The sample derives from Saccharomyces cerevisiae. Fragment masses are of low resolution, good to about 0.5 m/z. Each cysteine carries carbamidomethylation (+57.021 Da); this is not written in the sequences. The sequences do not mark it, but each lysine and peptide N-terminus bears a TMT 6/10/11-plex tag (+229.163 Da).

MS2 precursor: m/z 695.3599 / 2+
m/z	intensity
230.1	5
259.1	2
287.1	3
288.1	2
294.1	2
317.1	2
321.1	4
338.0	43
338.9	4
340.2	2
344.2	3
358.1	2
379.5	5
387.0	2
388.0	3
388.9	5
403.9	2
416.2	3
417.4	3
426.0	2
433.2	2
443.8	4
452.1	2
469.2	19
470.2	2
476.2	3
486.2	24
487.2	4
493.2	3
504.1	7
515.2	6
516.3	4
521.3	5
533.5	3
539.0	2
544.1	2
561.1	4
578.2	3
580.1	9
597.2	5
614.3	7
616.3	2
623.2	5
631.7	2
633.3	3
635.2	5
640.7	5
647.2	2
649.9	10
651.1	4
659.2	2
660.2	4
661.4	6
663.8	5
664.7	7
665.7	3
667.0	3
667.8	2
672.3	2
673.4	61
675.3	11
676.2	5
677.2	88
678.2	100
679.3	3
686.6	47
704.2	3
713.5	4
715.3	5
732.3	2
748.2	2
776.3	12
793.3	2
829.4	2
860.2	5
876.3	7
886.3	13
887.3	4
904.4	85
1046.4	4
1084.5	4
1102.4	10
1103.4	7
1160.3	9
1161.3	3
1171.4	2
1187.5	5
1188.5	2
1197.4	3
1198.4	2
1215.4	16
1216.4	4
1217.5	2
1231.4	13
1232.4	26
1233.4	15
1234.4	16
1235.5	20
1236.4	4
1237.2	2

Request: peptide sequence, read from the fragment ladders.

Neutral mass 1388.705 Da (precursor m/z 695.3599, 2+).

Series: y; read from: C-terminus; start: water plus a proton (19.018):
y 486.2: +467.2 = a gap of unknown composition
y 614.3: +128.1 = Q
y 715.3: +101.0 = T
y 829.4: +114.1 = N
y 1046.4: +217.0 = perhaps C(+57.02) + G (order unknown)
Remaining mass between the last y ion and MH+: 343.3 = possibly N, or G + G, after taking off the terminal +229.16

b ions, from the N-terminus, starting at a proton (1.007):
b1 287.1: +286.1 = G with the terminal +229.16
b2 344.2: +57.1 = G
b3 504.1: +159.9 = C(+57.02)
b4 561.1: +57.0 = G
b5 675.3: +114.2 = N
b6 776.3: +101.0 = T
b7 904.4: +128.1 = Q
b9 1102.4: +198.0 = perhaps P + T, or V + V (order unknown)
b10 1215.4: +113.0 = L/I
Final b -> MH+ less water: 156.3 = R

So far the sequence reads GGCGNTQ[198.0 Da]LR, with masses in place of the unread parts. L = Leu or Ile.

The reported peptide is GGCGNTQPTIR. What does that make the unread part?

PT accounts for the 198.0 gap (calc. 198.100).
Its calculated mass is 1388.703 Da, and the precursor gives 1388.705.

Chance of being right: 0.99
Annotation: 259.1 -> a1, 287.1 -> b1, 344.2 -> b2, 469.2 -> y4-NH3, 470.2 -> y4-NH3 iso1, 476.2 -> a3, 486.2 -> y4, 487.2 -> y4 iso1, 504.1 -> b3, 561.1 -> b4, 597.2 -> y5-NH3, 614.3 -> y5, 675.3 -> b5, 676.2 -> b5 iso1, 686.6 -> precursor-H2O++, 715.3 -> y6, 776.3 -> b6, 829.4 -> y7, 886.3 -> y8 or b7-H2O, 904.4 -> b7, 1046.4 -> y9, 1084.5 -> b9-H2O, 1102.4 -> b9, 1197.4 -> b10-H2O, 1215.4 -> b10, 1216.4 -> b10 iso1